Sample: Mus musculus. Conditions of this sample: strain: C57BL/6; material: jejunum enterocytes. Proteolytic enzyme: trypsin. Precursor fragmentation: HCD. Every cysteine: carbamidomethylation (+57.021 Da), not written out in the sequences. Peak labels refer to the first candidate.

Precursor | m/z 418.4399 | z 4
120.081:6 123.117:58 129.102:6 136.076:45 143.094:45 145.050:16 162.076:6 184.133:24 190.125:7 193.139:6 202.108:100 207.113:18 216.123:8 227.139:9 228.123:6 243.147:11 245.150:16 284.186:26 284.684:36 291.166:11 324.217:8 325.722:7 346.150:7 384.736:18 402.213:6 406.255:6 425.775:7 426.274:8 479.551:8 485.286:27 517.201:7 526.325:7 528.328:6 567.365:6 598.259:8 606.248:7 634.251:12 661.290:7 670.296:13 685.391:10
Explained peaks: none
Best candidate: not identified
Neutral mass: 1669.730 Da